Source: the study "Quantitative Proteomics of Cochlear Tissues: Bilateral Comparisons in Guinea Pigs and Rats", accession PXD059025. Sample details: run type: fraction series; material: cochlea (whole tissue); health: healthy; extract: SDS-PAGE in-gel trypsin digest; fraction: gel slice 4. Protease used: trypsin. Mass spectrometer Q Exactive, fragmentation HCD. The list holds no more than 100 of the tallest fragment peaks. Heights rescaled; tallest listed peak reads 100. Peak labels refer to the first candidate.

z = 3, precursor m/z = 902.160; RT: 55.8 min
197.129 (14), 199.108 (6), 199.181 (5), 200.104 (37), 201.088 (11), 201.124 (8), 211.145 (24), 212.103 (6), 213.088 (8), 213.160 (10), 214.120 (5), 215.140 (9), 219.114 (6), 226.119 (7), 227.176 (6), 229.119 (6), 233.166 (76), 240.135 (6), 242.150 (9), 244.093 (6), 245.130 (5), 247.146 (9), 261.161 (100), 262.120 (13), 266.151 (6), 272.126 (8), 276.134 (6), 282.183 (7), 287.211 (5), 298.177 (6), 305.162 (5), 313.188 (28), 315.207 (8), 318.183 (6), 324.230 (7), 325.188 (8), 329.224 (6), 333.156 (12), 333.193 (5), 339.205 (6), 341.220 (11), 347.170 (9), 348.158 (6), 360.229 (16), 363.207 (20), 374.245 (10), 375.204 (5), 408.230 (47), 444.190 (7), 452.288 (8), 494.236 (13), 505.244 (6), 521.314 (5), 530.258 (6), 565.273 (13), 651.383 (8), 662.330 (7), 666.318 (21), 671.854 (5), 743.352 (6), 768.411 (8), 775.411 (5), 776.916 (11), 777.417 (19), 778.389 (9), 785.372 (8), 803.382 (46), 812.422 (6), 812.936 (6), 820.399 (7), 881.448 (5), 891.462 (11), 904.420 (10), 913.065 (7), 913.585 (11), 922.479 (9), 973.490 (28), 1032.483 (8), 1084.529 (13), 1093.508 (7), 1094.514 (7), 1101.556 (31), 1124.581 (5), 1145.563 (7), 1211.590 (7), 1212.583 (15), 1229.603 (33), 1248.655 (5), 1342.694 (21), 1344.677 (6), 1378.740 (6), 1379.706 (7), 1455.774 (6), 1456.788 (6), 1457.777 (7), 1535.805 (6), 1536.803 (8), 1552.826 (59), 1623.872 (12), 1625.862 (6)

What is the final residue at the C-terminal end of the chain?
Arginine, R.

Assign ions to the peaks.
{"199.181": "int LL-CO", "200.104": "int QA", "201.088": "int AE", "211.145": "int PL", "213.160": "int LV", "214.120": "int VGG", "219.114": "int FA", "227.176": "int LL", "233.166": "a2", "242.150": "int LQ", "261.161": "b2", "262.120": "int GGF", "272.126": "int AEA", "276.134": "int GFA", "282.183": "int APL", "324.230": "int PLL", "333.156": "int GGFA", "347.170": "y3", "348.158": "int FAE", "360.229": "int FLV", "374.245": "int LFL", "408.230": "b3", "452.288": "int PLLQ", "494.236": "y4", "521.314": "b4", "565.273": "y5", "651.383": "int PLLQQA", "666.318": "y6", "671.854": "y12++", "768.411": "y14-NH3++", "776.916": "y14++", "777.417": "y14++ M+1", "785.372": "y7-H2O", "803.382": "y7", "973.490": "y9", "1084.529": "y10-NH3", "1101.556": "y10", "1211.590": "y11-H2O", "1212.583": "y11-NH3", "1229.603": "y11", "1342.694": "y12", "1455.774": "y13", "1456.788": "y13 M+1", "1535.805": "y14-NH3", "1536.803": "y14-NH3 M+1", "1552.826": "y14", "1623.872": "y15"}

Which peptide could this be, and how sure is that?
* FLFLVGGFAEAPLLQQAVHTAFGDR | highly likely